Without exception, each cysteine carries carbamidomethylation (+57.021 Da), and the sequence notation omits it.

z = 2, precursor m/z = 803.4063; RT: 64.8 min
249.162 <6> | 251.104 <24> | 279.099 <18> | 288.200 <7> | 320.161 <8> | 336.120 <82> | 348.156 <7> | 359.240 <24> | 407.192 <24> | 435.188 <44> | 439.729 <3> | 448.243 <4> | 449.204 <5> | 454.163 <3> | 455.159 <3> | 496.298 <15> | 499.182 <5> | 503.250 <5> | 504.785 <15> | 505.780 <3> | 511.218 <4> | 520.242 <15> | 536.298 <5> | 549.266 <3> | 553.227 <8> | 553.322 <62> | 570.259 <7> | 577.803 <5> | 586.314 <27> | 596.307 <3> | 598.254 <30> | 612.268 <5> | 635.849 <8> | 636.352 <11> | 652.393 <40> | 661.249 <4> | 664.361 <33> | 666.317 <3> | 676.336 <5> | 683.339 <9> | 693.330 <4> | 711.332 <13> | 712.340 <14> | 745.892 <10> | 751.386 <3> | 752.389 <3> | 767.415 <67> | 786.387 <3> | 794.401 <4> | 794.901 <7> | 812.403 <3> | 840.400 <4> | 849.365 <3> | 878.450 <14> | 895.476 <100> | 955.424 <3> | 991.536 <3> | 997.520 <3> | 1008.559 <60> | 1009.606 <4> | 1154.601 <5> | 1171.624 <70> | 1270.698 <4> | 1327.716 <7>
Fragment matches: y2 at 288.200, y3 at 359.240, y4 at 496.298, y5 at 553.322, y6 at 652.393, y7 at 767.415, y8 at 895.476, y8^2 at 448.243, y9 at 1008.559, y9^2 at 504.785, y10 at 1171.624, y10^2 at 586.314, y11 at 1270.698, y11^2 at 635.849, y12 at 1327.716, y12^2 at 664.361, y13^2 at 745.892, b2 at 279.099, b3 at 336.120, b4 at 435.188, b5 at 598.254, b6 at 711.332, y5-17 at 536.298, y8-17 at 878.450, y8-17^2 at 439.729, y9-17 at 991.536, y10-17 at 1154.601, y10-17^2 at 577.803, b6-18 at 693.330, a2 at 251.104, a4 at 407.192, a5 at 570.259, a6 at 683.339, parent-18^2 at 794.401, parent-17^2 at 794.901, internal-YGV at 320.161, internal-YLQD at 520.242, y11^2 M+1 at 636.352
What it could be:
  DYGVYLQDVGHALR - 99%
Mods: none; Mass error: +2.1 ppm; Share of listed intensity explained: 89%; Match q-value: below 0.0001; Neutral mass: 1604.798 Da; Order not shown by the fragments: L13-R14

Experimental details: In terms of species, the sample is from Adineta vaga. Experimental condition: material: whole animal soluble protein extract. Digestion enzyme: trypsin. The instrument used was timsTOF Pro.